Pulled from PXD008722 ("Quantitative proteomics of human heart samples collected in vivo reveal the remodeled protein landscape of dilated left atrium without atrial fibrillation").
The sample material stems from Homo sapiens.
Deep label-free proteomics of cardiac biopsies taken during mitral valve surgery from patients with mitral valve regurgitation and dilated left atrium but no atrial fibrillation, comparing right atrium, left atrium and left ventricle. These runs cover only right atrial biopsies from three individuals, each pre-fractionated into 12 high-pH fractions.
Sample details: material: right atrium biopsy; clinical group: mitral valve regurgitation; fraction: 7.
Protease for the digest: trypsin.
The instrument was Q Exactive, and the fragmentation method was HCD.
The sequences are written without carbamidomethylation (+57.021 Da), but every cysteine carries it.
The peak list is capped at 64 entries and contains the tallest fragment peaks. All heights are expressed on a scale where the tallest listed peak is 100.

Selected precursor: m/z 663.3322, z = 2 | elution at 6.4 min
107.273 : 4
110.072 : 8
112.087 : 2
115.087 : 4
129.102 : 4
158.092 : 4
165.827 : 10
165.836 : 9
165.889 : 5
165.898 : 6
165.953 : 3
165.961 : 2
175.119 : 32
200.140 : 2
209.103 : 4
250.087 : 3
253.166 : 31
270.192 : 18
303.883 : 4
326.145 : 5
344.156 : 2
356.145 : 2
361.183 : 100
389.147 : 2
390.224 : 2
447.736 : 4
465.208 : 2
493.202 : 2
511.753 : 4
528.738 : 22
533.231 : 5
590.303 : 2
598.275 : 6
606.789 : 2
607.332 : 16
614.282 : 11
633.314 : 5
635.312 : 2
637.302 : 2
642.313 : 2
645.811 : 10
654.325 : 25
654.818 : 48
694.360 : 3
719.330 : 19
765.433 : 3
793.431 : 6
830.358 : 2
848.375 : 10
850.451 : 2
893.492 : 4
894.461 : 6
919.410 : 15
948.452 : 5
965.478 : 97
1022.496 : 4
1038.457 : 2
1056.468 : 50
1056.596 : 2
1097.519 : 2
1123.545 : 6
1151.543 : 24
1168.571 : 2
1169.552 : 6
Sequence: LRHAESVGDGER
P(correct): 99%
Monoisotopic mass: 1324.6484 Da; Matched intensity: 82%; Bonds covered: 11 of 11; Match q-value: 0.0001; Protein match: Alpha-2-macroglobulin receptor-associated protein (LRPAP1, P30533); Order taken from the database: none
What each peak is: 361.183 (y3), 965.478 (b9), 1056.468 (y10), 654.818 (precursor-NH3²⁺), 175.119 (y1), 253.166 (b2-NH3), 654.325 (precursor-H2O²⁺), 1151.543 (b11), 528.738 (y10²⁺), 719.330 (y7), 270.192 (b2), 607.332 (b5), 919.410 (y9), 848.375 (y8), 110.072 (imm H), 1123.545 (a11), 793.431 (b7), 598.275 (y11-NH3²⁺), 533.231 (y5), 948.452 (b9-NH3), 209.103 (int(HA)), 1022.496 (b10), 158.092 (y1-NH3), 511.753 (b10²⁺), 765.433 (a7), 694.360 (b6), 850.451 (b8), 390.224 (b3-NH3), 1038.457 (y10-H2O), 606.789 (y11²⁺), 830.358 (y8-H2O), 344.156 (y3-NH3), 590.303 (b5-NH3), 112.087 (imm R-NH3)